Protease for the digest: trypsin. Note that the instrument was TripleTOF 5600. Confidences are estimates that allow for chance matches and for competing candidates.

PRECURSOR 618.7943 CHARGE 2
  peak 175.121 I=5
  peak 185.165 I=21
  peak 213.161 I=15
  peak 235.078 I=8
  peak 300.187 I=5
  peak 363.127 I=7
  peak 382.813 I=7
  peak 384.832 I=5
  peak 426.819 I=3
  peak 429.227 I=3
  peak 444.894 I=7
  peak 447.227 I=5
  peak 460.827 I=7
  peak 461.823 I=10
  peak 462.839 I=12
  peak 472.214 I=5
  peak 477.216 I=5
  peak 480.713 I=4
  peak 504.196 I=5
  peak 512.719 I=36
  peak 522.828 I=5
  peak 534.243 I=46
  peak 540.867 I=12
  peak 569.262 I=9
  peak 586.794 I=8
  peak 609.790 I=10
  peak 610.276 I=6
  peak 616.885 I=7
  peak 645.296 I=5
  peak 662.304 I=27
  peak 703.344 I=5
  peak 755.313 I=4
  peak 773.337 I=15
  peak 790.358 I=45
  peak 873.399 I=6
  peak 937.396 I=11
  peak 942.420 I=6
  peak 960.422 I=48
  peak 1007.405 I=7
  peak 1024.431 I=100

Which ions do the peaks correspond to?
1024.431 is y9, 534.243 is y5, 790.358 is y7, 512.719 is y9++, 662.304 is y6, 185.165 is a2, 213.161 is b2, 773.337 is y7-NH3, 937.396 is y8, 609.790 is precursor-H2O++, 569.262 is y10++, 586.794 is precursor-CH4SO++, 1007.405 is y9-NH3, 610.276 is precursor-NH3++, 873.399 is y8-CH4SO, 477.216 is y4, 300.187 is b3, 175.121 is y1, 447.227 is b4, 504.196 is y9-NH3++, 703.344 is b6

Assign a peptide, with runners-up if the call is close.
VISM[Oxidation]QQGGNMR (confident)